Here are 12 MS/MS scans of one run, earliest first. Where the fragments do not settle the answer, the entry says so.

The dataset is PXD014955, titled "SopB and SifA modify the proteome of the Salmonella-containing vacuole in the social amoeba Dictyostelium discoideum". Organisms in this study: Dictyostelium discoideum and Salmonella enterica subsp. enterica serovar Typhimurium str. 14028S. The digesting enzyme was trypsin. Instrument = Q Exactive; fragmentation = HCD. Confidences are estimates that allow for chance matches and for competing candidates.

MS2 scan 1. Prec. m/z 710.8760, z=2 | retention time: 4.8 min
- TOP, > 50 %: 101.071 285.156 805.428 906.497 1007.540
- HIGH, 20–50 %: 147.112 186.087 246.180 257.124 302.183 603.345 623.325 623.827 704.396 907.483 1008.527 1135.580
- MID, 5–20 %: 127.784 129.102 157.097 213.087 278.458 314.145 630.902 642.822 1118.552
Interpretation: VGQQTTTTTQQVK at M+1 99%
Molecular formula: C58H102N18O23
Intensity explained: 83%
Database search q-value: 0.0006
What each peak is: 147.112 y1+; 246.180 y2+; 603.345 y5+; 704.396 y6+; 805.428 y7+; 906.497 y8+; 1007.540 y9+; 1135.580 y10+; 157.097 b2+; 285.156 b3+; 1118.552 y10-NH3+; 623.325 y11-H2O++; 623.827 y11-NH3++; 129.102 a2+; 186.087 int GQ; 257.124 int QQ; 314.145 int GQQ; 101.071 immonium Q

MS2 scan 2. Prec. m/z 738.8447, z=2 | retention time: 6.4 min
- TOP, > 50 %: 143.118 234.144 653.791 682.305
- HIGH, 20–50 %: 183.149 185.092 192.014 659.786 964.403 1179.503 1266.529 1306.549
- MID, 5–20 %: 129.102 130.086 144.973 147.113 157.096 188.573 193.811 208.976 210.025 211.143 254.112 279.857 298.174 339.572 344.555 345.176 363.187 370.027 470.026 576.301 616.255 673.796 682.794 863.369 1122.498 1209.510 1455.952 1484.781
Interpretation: LPSSQTDD(+57.02)NVESK 35%; alternatively LPSSQTD(+57.02)DNVESK 35%
Same sequence; the site is what is uncertain.
What each peak is for the leading candidate: 147.113 y1+; 234.144 y2+; 363.187 y3+; 576.301 y5+; 863.369 y7+; 964.403 y8+; 1179.503 y10+; 1266.529 y11+; 682.305 y12++; 211.143 b2+; 298.174 b3+; 129.102 y1-H2O+; 130.086 y1-NH3+; 345.176 y3-H2O+; 673.796 y12-NH3++; 183.149 a2+; 157.096 int PS-CO; 185.092 int PS; 616.255 int PSSQTD

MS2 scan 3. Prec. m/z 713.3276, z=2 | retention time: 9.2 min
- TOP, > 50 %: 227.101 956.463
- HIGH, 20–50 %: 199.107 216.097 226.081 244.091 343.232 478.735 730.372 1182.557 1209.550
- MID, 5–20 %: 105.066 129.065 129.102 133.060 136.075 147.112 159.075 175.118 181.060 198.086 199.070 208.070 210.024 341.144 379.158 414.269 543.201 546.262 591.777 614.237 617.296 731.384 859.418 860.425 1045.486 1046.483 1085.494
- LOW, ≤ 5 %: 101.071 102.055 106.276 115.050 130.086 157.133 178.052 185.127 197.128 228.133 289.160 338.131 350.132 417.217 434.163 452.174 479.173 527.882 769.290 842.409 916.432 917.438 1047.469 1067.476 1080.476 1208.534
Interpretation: (+27.99)-SQPEPESNDAPVK 75%; alternatively S(+27.99)QPEPESNDAPVK 10%
Same sequence; the site is what is uncertain.
What each peak is for the leading candidate: 147.112 y1+; 343.232 y3+; 414.269 y4+; 730.372 y7+; 859.418 y8+; 956.463 y9+; 478.735 y9++; 1182.557 y11+; 591.777 y11++; 244.091 b2+; 341.144 b3+; 129.102 y1-H2O+; 130.086 y1-NH3+; 226.081 b2-H2O+; 452.174 b4-H2O+; 216.097 a2+; 197.128 int PV; 199.107 int PE-CO; 227.101 int PE; 543.201 int PESND; 614.237 int PESNDA; 101.071 immonium Q; 102.055 immonium E; 860.425 y8+ M+1

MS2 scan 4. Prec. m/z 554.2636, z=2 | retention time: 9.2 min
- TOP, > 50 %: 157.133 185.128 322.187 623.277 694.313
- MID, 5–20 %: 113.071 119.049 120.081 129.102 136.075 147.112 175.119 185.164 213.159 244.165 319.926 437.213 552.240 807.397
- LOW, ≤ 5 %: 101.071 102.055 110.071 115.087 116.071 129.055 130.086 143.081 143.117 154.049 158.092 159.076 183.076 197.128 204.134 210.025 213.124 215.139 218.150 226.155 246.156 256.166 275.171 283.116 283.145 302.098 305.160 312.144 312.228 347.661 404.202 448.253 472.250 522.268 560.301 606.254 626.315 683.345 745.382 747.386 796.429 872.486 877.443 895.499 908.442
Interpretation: no reliable match

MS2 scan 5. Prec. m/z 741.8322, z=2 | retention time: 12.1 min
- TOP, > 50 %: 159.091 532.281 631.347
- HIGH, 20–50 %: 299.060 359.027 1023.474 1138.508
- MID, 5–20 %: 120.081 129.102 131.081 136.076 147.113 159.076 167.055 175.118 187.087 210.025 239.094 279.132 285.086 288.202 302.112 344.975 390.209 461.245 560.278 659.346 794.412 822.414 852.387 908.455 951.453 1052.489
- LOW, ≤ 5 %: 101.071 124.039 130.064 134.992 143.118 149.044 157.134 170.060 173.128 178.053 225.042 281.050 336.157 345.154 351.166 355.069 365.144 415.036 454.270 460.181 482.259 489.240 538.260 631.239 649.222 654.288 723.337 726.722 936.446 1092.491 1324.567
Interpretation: SAWDS(+27.99)NYVAANTR 90%
Molecular formula: C63H91N19O23
Error: -2.5 ppm
Intensity explained: 56%
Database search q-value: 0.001
What each peak is: 175.118 y1+; 390.209 y3+; 461.245 y4+; 532.281 y5+; 631.347 y6+; 794.412 y7+; 908.455 y8+; 1023.474 y9+; 1138.508 y10+; 159.076 b2+; 345.154 b3+; 460.181 b4+; 654.288 y11-NH3++; 131.081 a2+; 302.112 int WD; 136.076 immonium Y; 159.091 immonium W

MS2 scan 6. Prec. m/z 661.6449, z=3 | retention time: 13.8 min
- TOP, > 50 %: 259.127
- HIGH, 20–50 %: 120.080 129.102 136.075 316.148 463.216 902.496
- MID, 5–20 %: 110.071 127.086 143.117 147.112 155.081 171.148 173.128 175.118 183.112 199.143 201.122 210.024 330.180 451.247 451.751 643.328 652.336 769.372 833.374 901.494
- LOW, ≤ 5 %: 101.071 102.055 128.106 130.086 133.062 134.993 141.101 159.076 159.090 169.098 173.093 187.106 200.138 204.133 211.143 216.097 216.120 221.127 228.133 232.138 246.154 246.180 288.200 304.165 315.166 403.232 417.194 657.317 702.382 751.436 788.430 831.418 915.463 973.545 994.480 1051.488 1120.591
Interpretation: VQQVSDVTEYPEM(+15.99)LDGR at M+1 30%
What each peak is: 175.118 y1+; 232.138 y2+; 833.374 y7+; 417.194 y7++; 228.133 b2+; 657.317 b6+; 200.138 a2+; 101.071 immonium Q; 102.055 immonium E; 136.075 immonium Y

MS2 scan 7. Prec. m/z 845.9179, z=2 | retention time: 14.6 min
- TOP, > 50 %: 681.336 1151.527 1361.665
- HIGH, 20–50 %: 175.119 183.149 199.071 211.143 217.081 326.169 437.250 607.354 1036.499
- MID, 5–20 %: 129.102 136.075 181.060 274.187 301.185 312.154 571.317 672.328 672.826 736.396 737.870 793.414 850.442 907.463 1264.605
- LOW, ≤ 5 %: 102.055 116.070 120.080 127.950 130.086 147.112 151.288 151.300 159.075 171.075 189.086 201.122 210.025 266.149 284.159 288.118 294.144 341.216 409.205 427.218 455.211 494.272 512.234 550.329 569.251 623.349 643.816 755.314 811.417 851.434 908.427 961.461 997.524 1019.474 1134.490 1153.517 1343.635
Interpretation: ESIPLDE(+57.02)NEGIYVR 45%; alternatively ESIPLDENE(+57.02)GIYVR 25%
Same sequence; the site is what is uncertain.
What each peak is for the leading candidate: 175.119 y1+; 274.187 y2+; 437.250 y3+; 550.329 y4+; 607.354 y5+; 736.396 y6+; 850.442 y7+; 1036.499 y8+; 1151.527 y9+; 1264.605 y10+; 1361.665 y11+; 681.336 y11++; 737.870 y12++; 217.081 b2+; 427.218 b4+; 1019.474 y8-NH3+; 672.328 y11-H2O++; 672.826 y11-NH3++; 199.071 b2-H2O+; 312.154 b3-H2O+; 409.205 b4-H2O+; 102.055 a1+; 189.086 a2+; 183.149 int IP-CO; 201.122 int SI; 211.143 int IP; 326.169 int PLD; 512.234 int PLDE(+57.02); 755.314 int PLDE(+57.02)NE; 136.075 immonium Y

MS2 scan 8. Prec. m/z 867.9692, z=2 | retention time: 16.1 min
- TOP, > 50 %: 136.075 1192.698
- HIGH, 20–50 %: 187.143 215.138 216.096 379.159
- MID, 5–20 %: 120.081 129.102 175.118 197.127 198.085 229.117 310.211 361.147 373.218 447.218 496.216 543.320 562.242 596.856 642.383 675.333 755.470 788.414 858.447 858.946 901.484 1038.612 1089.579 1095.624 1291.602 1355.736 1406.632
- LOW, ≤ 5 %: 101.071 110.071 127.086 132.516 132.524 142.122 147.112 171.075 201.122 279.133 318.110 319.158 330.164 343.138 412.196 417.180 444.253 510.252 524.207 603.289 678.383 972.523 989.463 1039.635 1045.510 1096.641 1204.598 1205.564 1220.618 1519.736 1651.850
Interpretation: QSYYPGPSVLVVAPTR at M+1 99%
Molecular formula: C80H124N20O23
Intensity explained: 52%
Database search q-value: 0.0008
What each peak is: 175.118 y1+; 373.218 y3+; 444.253 y4+; 543.320 y5+; 642.383 y6+; 755.470 y7+; 1038.612 y10+; 1192.698 y12+; 596.856 y12++; 678.383 y13++; 216.096 b2+; 379.159 b3+; 198.085 b2-H2O+; 361.147 b3-H2O+; 524.207 b4-H2O+; 101.071 a1+; 858.447 p-H2O++; 858.946 p-NH3++; 136.075 immonium Y

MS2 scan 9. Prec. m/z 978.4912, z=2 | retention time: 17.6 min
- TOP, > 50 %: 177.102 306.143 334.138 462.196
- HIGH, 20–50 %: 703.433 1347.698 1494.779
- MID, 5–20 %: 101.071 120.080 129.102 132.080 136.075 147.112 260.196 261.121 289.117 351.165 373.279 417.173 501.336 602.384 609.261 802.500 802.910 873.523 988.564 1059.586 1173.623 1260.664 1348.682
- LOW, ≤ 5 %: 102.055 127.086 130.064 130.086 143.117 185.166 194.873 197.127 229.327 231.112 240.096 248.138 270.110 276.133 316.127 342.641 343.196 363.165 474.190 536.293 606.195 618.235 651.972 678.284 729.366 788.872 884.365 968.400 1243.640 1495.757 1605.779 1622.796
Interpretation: (+57.02)-FEQFSSNADAVTTQILK 55%; alternatively FE(+57.02)QFSSNADAVTTQILK 15%
Same sequence; the site is what is uncertain.
What each peak is for the leading candidate: 147.112 y1+; 260.196 y2+; 373.279 y3+; 501.336 y4+; 602.384 y5+; 703.433 y6+; 802.500 y7+; 873.523 y8+; 988.564 y9+; 1059.586 y10+; 1173.623 y11+; 1260.664 y12+; 1347.698 y13+; 1494.779 y14+; 334.138 b2+; 462.196 b3+; 609.261 b4+; 968.400 b8+; 129.102 y1-H2O+; 130.086 y1-NH3+; 1243.640 y12-NH3+; 1605.779 y15-NH3+; 802.910 y15-H2O++; 316.127 b2-H2O+; 678.284 b5-H2O+; 177.102 a1+; 306.143 a2+; 248.138 int QF-CO; 276.133 int QF; 343.196 int TQI; 363.165 int QFS; 101.071 immonium Q; 102.055 immonium E; 120.080 immonium F

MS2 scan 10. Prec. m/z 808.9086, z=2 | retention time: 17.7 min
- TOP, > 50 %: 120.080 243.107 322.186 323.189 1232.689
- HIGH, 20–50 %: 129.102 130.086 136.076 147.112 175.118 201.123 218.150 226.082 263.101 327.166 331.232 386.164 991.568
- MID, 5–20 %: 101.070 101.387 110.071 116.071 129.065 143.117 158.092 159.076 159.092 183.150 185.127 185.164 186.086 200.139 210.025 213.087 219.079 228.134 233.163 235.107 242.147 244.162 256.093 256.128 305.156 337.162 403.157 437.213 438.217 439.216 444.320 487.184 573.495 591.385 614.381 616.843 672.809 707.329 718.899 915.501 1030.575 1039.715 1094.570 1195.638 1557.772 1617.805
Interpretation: FDGTTQDIM(+15.99)FIIAK at M+1 99%
Molecular formula: C73H114N16O23S
Intensity explained: 37%
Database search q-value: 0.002
What each peak is: 147.112 y1+; 218.150 y2+; 331.232 y3+; 444.320 y4+; 591.385 y5+; 1195.638 y10+; 263.101 b2+; 129.102 y1-H2O+; 130.086 y1-NH3+; 200.139 y2-H2O+; 201.123 y2-NH3+; 1232.689 y11-CH4SO+; 403.157 b4-H2O+; 235.107 a2+; 101.070 immonium Q; 120.080 immonium F

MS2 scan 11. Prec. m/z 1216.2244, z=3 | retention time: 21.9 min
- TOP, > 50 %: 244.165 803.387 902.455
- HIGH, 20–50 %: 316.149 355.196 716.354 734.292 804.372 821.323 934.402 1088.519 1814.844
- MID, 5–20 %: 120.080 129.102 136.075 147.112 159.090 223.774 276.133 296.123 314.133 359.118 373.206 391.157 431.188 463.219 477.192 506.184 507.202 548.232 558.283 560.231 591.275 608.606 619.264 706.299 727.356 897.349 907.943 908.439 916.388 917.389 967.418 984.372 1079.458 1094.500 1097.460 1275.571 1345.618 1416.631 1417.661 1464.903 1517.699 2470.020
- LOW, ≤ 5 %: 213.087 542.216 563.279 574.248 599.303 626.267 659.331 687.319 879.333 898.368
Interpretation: SDIFQDDIYPDTYAGEPSLTAEQWVSGTNAEPK at M+2 99%
Molecular formula: C161H234N38O59
Intensity explained: 76%
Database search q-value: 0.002
What each peak is: 147.112 y1+; 244.165 y2+; 373.206 y3+; 558.283 y5+; 659.331 y6+; 716.354 y7+; 803.387 y8+; 902.455 y9+; 1088.519 y10+; 1345.618 y12+; 1517.699 y14+; 907.943 y17++; 316.149 b3+; 463.219 b4+; 591.275 b5+; 706.299 b6+; 821.323 b7+; 934.402 b8+; 1097.460 b9+; 129.102 y1-H2O+; 355.196 y3-H2O+; 574.248 b5-NH3+; 916.388 b8-H2O+; 917.389 b8-NH3+; 1079.458 b9-H2O+; 563.279 a5+; 213.087 int PD; 276.133 int FQ; 296.123 int PDT-H2O; 314.133 int PDT; 359.118 int QDD; 391.157 int FQD; 477.192 int YPDT; 506.184 int FQDD; 507.202 int DDIY; 548.232 int PDTYA; 599.303 int PSLTAE; 120.080 immonium F; 136.075 immonium Y; 159.090 immonium W; 908.439 y17++ M+1

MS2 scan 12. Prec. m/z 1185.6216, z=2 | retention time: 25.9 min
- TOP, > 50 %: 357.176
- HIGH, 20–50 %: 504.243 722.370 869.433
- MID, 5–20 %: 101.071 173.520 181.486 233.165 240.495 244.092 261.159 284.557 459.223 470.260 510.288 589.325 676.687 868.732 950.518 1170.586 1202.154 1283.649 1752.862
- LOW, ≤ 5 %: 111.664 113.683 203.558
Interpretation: IDQIFPESGVLSTLFPDYLSK at M+1 90%
Molecular formula: C111H169N23O34
Intensity explained: 75%
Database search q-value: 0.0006
What each peak is: 510.288 y4+; 722.370 y6+; 869.433 y7+; 1170.586 y10+; 1752.862 y16+; 357.176 b3+; 470.260 b4+; 233.165 int IF-CO; 244.092 int DQ; 261.159 int IF; 504.243 int DQIF; 101.071 immonium Q